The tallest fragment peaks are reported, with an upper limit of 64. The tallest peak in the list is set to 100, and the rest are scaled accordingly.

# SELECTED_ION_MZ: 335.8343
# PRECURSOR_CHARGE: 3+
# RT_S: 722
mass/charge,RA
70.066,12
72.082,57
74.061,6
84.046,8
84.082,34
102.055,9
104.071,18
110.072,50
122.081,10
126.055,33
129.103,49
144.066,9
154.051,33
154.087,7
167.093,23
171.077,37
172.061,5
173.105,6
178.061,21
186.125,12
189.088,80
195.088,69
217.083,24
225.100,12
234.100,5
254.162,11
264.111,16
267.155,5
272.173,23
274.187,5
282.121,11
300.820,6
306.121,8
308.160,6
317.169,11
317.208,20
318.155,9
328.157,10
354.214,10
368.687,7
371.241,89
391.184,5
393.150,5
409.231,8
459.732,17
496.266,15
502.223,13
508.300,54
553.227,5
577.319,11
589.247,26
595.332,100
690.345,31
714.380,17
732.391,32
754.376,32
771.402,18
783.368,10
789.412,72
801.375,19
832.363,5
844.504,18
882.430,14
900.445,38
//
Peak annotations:
274.187  y2+ +RV
371.241  y3+ +P
186.125  y3++
508.300  y4+ +H
595.332  y5+ +S
732.391  y6+ +H
789.412  y7+ +G
459.732  y8++ +E
217.083  b2+ +SE
354.214  y3-NH3+
577.319  y5-H2O+
714.380  y6-H2O+
771.402  y7-H2O+
900.445  y8-H2O+
393.150  b4-H2O+
189.088  a2+
167.093  int. GH-CO
195.088  int. GH
225.100  int. HS
254.162  int. PR
264.111  int. GHS-H2O
282.121  int. GHS
70.066  imm. P
72.082  imm. V
84.046  imm. E-H2O
102.055  imm. E
110.072  imm. H
Peptide: SEGHSHPRV 99%
Mods: none
Theoretical neutral mass: 1004.4788 Da
Matched intensity: 60%
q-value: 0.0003
Neutral mass: 1004.481 Da
Order taken from the database: R8-V9

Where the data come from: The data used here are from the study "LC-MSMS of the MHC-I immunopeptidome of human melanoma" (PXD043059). The sample under study is from Homo sapiens. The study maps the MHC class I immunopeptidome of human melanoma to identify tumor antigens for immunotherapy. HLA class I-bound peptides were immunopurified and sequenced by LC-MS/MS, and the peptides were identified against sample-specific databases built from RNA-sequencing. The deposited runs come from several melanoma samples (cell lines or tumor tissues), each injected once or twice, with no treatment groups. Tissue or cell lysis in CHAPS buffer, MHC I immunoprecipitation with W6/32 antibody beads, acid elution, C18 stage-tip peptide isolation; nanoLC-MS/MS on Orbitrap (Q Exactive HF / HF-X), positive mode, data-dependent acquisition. Sample details: extract: MHC class I immunoprecipitated peptides. Digestion enzyme: none used.